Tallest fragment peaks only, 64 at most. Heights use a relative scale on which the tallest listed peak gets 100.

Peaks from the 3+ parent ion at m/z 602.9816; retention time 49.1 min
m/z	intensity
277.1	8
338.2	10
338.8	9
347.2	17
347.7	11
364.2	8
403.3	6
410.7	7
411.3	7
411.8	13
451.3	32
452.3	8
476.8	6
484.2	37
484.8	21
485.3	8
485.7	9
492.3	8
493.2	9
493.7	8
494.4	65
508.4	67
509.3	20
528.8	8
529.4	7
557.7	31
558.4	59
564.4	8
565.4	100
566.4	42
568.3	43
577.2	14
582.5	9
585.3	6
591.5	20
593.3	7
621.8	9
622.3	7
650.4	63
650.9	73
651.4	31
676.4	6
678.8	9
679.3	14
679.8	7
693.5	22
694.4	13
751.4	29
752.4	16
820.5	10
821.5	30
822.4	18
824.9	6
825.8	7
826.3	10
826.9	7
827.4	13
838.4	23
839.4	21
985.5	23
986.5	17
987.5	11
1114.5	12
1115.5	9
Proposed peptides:
* (+304.21)-C(+57.02)QSASFEQGGK(+304.21) (prob. 0.99)
PTMs: a TMTpro tag on the N-terminus, carbamidomethylation on C1 and a TMTpro tag on K11; Calculated mass: 1805.9227 Da; Share of listed intensity explained: 52%; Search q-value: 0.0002; Measured neutral mass: 1805.923 Da; Order not shown by the fragments: C1-Q2
Peak labels:
565.4: y3
508.4: y2
650.4: b9 2+
566.4: y3 iso1
484.2: b6-H2O 2+
451.3: y1
557.7: b7 2+
751.4: b4
985.5: b6
838.4: b5
693.5: y4
509.3: y2 iso1
347.2: y4 2+
986.5: b6 iso1
752.4: b4 iso1
411.8: y5 2+
694.4: y4 iso1
1114.5: b7
621.8: b8 2+
1115.5: b7 iso1
678.8: b10 2+
493.2: b6 2+
528.8: y7 2+
564.4: y8 2+
452.3: y1 iso1
410.7: b5-H2O 2+
593.3: b2
676.4: y4-NH3

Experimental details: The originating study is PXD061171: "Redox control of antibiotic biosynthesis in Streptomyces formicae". Material from Streptomyces formicae was analysed. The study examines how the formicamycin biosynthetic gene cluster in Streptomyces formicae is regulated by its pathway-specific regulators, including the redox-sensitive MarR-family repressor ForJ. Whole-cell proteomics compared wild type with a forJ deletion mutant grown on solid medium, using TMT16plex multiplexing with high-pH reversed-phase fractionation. The sample: material: whole-cell biomass; medium: SFM agar; time: 5 days growth. For digestion, trypsin was used. Instrument: Orbitrap Eclipse, CID. Fragments were measured at unit resolution, so match them within 0.5 m/z.